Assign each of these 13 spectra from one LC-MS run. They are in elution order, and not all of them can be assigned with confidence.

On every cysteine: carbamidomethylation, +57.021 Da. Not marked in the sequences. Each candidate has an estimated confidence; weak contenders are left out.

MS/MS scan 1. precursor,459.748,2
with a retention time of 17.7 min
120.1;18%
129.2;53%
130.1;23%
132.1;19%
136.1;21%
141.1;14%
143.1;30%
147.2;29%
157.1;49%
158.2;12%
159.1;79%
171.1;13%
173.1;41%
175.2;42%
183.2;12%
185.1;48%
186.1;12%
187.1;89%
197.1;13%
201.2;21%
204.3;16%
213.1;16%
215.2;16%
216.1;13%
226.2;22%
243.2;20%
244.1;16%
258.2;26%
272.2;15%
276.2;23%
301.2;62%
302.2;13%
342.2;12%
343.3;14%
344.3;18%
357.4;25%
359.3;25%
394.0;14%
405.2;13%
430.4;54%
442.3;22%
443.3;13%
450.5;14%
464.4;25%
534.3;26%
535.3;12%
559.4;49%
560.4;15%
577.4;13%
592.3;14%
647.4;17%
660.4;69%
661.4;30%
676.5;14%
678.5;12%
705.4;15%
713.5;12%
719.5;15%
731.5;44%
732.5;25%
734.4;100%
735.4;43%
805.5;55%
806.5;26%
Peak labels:
a(2) 157.1
y(1) 175.2
b(2) 185.1
y(2)-H2O 258.2
b(3) 272.2
y(2) 276.2
y(3) 405.2
y(4) 534.3
y(4) isotope 535.3
y(5) 647.4
y(6) 734.4
y(6) isotope 735.4
y(7) 805.5
y(7) isotope 806.5
Possible sequences: {"IASLEETR": "98%"}

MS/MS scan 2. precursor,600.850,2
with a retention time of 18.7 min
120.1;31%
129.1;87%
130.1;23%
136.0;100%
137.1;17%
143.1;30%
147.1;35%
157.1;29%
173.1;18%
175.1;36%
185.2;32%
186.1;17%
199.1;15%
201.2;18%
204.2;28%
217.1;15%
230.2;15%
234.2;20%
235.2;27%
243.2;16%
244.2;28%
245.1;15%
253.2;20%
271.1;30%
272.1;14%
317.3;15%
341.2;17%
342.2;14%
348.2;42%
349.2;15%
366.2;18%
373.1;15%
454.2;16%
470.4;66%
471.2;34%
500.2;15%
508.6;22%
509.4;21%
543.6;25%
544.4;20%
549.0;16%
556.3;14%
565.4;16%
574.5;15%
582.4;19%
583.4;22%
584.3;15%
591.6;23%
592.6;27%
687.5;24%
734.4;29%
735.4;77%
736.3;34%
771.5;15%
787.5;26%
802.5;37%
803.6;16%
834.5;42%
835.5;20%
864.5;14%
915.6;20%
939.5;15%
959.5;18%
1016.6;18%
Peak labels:
y(1)-H2O 129.1
y(1) 147.1
a(2) 157.1
b(2) 185.2
y(2) 204.2
y(3) 317.3
y(10)^2 565.4
b(7) 771.5
y(7) 787.5
y(8) 915.6
y(9) 1016.6
Possible sequences: {"ALTKENNLLGK": "99%"}

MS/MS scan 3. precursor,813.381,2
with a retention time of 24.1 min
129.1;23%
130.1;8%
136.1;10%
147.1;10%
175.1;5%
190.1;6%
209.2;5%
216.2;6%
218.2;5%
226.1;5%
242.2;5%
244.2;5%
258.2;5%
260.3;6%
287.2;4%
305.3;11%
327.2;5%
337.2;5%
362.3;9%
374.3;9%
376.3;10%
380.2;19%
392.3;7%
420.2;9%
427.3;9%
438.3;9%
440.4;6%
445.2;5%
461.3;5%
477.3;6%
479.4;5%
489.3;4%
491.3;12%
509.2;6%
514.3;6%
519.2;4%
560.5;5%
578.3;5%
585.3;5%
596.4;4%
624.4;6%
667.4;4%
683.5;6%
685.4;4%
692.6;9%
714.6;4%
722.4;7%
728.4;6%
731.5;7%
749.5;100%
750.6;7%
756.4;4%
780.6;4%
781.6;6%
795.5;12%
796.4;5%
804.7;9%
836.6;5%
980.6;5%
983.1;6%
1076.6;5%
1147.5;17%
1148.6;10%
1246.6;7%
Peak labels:
y(1)-H2O 129.1
y(1) 147.1
y(2)-H2O 242.2
y(2) 260.3
b(3)-H2O 362.3
y(3) 374.3
b(3) 380.2
b(4)-H2O 461.3
b(4) 479.4
y(12)^2 692.6
parent-H2O^2 804.7
y(9) 1076.6
y(10) 1147.5
y(10) isotope 1148.6
y(11) 1246.6
Possible sequences: {"ELHVAEEEEGENIK": "90%"}

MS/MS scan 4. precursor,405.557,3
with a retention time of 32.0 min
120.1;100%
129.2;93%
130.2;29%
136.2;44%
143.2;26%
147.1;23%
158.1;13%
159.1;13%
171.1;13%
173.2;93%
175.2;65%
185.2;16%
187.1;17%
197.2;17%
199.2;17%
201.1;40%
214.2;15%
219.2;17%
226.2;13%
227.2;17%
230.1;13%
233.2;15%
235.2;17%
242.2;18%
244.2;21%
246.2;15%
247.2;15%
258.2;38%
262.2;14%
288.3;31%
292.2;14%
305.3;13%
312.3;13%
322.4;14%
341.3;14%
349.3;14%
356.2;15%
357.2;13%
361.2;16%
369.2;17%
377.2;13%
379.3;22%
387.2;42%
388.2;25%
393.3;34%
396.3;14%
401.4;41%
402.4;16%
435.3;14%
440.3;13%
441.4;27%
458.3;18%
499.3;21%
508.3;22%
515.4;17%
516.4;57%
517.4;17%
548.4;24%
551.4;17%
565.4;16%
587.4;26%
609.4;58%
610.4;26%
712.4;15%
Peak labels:
y(1)-NH3 158.1
y(1) 175.2
a(2) 214.2
b(2) 242.2
y(2) 288.3
y(3) 401.4
y(3) isotope 402.4
y(4) 516.4
y(4) isotope 517.4
y(5) 587.4
Possible sequences: {"KIPCEADLLR": "95%"}

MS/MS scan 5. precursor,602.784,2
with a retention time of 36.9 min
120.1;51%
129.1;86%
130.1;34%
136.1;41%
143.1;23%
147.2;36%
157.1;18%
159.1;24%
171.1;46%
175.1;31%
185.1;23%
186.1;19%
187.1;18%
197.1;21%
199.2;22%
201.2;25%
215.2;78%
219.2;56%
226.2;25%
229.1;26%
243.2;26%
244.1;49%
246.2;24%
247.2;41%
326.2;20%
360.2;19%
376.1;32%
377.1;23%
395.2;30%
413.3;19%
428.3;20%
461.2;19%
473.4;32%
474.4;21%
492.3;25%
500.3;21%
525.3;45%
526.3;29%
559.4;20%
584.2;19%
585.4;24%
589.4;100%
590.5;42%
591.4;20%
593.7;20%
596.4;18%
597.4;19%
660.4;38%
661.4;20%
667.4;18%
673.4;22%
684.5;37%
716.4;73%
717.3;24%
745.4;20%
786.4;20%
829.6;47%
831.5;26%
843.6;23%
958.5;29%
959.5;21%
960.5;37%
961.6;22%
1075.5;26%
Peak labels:
y(1)-H2O 157.1
y(1) 175.1
a(2) 219.2
b(2)-H2O or y(2)-NH3 229.1
y(2) 246.2
b(2) 247.2
y(3) 360.2
b(3) 376.1
a(4) 461.2
y(4) 473.4
parent-H2O^2 593.7
y(6) 716.4
y(6) isotope 717.3
y(7) 829.6
y(8) 958.5
Possible sequences: {"DMELNEINAR": "95%"}

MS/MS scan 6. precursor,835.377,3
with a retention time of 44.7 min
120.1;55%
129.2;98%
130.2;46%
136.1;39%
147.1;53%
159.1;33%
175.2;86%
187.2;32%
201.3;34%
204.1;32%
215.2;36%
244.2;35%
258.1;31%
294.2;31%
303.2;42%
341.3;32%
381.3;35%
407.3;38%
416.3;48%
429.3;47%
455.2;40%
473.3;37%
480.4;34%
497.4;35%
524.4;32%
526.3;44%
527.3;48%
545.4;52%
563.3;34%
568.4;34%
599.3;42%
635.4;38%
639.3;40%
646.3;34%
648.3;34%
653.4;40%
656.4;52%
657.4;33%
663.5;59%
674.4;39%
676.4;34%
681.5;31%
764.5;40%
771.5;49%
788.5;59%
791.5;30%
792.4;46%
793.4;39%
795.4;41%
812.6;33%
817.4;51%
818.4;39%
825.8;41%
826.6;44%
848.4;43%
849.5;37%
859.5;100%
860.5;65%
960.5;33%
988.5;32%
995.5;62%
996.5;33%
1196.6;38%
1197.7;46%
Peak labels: none made
Possible sequences: no peptide assigned

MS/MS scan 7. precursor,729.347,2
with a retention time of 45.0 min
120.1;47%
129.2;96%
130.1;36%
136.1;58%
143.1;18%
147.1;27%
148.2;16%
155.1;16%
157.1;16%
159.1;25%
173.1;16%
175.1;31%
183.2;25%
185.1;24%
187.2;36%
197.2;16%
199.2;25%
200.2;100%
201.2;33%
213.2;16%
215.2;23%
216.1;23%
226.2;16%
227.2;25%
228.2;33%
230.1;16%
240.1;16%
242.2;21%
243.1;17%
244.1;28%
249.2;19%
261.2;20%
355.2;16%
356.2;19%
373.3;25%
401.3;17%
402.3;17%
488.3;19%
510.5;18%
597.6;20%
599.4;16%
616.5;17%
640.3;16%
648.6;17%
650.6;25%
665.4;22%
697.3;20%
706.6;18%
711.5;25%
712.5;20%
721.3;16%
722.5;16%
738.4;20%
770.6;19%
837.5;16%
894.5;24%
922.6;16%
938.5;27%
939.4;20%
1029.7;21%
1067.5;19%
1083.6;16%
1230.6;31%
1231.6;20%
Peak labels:
imm F 120.1
y(1)-H2O 129.2
imm Y 136.1
y(1) 147.1
a(2) 200.2
b(2) 228.2
b(3)-H2O 373.3
y(4) 510.5
y(6) 738.4
y(7) 837.5
y(8) 938.5
y(8) isotope 939.4
y(9) 1067.5
y(10) 1230.6
y(10) isotope 1231.6
Possible sequences: {"NIYETVNNEFSK": "95%"}

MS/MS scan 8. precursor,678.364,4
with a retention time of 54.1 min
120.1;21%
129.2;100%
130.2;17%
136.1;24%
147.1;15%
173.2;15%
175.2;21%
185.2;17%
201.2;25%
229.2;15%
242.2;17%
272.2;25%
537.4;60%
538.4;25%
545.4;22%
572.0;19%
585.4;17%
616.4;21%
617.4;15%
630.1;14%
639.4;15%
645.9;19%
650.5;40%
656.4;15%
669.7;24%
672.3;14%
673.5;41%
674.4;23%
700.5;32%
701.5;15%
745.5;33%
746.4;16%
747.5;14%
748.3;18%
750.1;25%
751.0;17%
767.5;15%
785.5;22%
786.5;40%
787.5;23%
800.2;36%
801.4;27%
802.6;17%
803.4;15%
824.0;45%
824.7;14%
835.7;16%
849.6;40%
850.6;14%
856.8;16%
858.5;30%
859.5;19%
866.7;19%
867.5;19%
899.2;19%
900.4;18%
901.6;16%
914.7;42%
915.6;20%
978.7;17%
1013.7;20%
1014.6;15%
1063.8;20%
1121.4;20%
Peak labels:
y(1)-H2O 129.2
imm Y 136.1
y(1) 147.1
b(2) 242.2
b(5) 585.4
b(7)-H2O 767.5
b(15)^2 or b(7) 785.5
y(23)^3 824.0
y(16)^2 or b(16)^2 849.6
b(17)^2 899.2
y(8) 914.7
y(8) isotope 915.6
y(9) 1013.7
y(9) isotope 1014.6
y(20)^2 or b(20)-H2O^2 1063.8
Possible sequences: {"KIDNNEADLITLDGGKVYIAGTVYK": "75%"}

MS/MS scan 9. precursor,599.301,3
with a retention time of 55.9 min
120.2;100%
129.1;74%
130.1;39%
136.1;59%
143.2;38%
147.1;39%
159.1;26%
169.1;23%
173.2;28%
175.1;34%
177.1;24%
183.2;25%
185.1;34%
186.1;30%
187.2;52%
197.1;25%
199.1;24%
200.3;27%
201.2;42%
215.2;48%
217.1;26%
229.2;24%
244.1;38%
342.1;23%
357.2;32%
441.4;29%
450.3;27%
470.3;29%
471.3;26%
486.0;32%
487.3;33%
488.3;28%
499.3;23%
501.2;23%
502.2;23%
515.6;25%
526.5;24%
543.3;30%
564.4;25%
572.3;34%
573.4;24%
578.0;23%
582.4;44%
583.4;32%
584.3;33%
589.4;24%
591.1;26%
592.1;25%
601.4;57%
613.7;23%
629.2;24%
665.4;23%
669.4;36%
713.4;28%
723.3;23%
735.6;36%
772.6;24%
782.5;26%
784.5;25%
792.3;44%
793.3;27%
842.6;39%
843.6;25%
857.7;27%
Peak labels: none made
Possible sequences: no reliable match

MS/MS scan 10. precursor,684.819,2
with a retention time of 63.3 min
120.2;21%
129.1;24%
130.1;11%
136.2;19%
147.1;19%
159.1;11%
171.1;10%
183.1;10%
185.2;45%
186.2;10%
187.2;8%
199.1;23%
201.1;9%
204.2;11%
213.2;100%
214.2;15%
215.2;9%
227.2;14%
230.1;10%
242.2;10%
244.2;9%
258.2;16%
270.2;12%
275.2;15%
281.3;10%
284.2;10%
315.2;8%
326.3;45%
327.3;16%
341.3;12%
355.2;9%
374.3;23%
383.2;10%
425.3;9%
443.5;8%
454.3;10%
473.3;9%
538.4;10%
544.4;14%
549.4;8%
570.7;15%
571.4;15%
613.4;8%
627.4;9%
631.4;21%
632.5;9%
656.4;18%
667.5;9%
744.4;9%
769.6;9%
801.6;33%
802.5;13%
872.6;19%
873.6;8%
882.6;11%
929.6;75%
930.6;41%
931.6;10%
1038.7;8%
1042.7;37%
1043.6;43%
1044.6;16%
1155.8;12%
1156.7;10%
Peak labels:
y(1)-H2O 129.1
imm Y 136.2
y(1) 147.1
a(2) 201.1
y(2)-H2O 242.2
b(3) 326.3
a(4) or y(3)-H2O 355.2
b(4) 383.2
y(7) 929.6
y(7) isotope 930.6
y(9) 1043.6
y(9) isotope 1044.6
Possible sequences: {"[Acetyl]-ADPGGDYDYLLK": "50%"}

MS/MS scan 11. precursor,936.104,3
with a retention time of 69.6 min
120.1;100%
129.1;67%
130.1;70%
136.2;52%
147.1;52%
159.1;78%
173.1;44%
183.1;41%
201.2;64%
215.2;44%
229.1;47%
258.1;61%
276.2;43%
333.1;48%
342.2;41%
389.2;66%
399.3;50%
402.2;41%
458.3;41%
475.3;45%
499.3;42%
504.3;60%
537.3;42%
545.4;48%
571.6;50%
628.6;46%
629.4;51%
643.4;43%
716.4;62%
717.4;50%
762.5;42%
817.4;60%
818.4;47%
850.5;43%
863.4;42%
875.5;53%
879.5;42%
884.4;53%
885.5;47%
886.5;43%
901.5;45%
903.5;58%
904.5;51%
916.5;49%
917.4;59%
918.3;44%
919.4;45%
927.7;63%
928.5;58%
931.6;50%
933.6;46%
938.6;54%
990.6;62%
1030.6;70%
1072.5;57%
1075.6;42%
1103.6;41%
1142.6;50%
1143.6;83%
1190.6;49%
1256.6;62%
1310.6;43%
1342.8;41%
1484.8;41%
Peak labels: none made
Possible sequences: no confident match

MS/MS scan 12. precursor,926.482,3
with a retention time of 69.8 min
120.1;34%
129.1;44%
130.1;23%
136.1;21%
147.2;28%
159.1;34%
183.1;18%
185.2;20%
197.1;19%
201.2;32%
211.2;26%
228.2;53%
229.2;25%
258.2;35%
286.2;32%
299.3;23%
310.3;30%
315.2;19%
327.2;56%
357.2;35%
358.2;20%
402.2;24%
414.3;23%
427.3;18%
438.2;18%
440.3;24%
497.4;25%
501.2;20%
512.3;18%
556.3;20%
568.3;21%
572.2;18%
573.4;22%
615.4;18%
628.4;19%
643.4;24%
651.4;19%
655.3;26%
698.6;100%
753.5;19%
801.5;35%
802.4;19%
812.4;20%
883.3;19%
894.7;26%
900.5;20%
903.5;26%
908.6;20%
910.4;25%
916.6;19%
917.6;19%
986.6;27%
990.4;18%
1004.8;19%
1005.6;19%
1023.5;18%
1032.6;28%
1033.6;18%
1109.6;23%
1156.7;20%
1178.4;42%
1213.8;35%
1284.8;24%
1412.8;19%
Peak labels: none made
Possible sequences: none found

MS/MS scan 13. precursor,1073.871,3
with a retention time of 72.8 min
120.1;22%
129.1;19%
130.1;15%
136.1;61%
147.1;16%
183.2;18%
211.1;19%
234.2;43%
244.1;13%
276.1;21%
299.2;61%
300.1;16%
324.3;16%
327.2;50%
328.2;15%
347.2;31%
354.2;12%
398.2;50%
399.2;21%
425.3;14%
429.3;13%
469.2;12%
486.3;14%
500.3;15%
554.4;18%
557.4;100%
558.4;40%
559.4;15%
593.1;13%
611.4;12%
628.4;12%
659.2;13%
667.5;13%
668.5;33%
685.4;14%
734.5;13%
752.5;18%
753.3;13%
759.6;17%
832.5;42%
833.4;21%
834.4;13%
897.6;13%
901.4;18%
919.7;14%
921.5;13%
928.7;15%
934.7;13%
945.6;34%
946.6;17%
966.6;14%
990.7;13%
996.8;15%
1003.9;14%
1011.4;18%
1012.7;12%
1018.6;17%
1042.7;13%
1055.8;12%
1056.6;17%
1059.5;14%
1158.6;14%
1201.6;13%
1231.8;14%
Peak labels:
imm F 120.1
y(1)-H2O 129.1
imm Y 136.1
y(1) 147.1
y(2) 234.2
a(2) 299.2
b(2) 327.2
y(3) 347.2
b(3) 398.2
a(4) 469.2
y(5) 557.4
y(5) isotope 558.4
b(5) 611.4
y(6)-H2O 667.5
y(6) 685.4
y(7) 832.5
y(7) isotope 833.4
b(16)-H2O^2 919.7
b(16)^2 or y(8)-NH3 928.7
y(8) 945.6
y(8) isotope 946.6
y(9)-NH3 1056.6
y(10) 1201.6
y(21)^2 1231.8
Possible sequences: {"YYAVNFPLRDGIEDDSYQQIFQPIISK": "99%"}

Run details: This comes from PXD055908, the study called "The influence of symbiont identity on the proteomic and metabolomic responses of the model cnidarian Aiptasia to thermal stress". Species: Exaiptasia diaphana. Digestion was done with trypsin. Instrument = Orbitrap Fusion Lumos; fragmentation = HCD. MS2 resolution: low (0.5 m/z tolerance).